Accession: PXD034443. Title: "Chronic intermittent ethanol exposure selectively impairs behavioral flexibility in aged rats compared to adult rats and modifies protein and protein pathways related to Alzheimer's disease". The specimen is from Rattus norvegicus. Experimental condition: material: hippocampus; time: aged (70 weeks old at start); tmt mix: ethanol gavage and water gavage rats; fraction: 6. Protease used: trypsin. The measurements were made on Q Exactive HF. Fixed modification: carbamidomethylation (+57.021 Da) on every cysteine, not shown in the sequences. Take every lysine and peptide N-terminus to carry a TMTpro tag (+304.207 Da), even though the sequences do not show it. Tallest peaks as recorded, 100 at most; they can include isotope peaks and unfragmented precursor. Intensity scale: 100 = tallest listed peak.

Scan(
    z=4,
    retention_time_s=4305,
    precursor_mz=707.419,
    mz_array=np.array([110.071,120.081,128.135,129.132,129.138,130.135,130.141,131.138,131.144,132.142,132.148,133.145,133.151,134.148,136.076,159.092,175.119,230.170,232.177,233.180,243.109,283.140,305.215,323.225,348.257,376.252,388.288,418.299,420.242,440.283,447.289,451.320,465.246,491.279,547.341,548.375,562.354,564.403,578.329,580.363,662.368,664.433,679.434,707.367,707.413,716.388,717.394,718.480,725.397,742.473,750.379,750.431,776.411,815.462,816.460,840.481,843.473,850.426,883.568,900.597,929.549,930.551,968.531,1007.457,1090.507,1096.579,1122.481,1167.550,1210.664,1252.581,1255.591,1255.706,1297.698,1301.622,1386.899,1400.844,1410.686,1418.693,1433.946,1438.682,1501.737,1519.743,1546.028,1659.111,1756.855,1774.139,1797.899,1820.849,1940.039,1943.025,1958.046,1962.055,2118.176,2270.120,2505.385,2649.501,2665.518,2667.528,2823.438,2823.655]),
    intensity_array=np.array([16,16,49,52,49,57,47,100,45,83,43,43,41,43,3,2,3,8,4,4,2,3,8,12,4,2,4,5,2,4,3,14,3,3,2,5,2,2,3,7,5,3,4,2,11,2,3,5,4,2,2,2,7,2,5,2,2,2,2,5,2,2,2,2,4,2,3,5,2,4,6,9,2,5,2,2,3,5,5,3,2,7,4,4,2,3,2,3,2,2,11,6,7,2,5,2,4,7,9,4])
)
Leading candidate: IEDNFEDIITKPPVRK
How sure: confident
Mods: only the fixed ones | Chemical formula: C110[13C]21H215N25[15N]6O36 | Monoisotopic mass: 2825.6473 Da | Explained intensity: 71% | Backbone bonds with an ion: 8 of 15 | Taxon: Rattus norvegicus | Precursor neutral mass: 2825.647 Da | Residues the ladder does not order: F5-D7, T10-K11, P12-R15
Interpreted peaks:
y1+ +K 451.320
y5+ 900.597
y7+ +TK 1433.946
b1+ +I 418.299
b2+ +E 547.341
b3+ +D 662.368
b4+ +N 776.411
b7+ +FED 1167.550
y5-NH3+ 883.568
F immonium 120.081
intact tag 305.215
reporter 128.135
reporter 129.132
reporter 129.138
reporter 130.135
reporter 130.141
reporter 131.138
reporter 131.144
reporter 132.142
reporter 132.148
reporter 133.145
reporter 133.151
reporter 134.148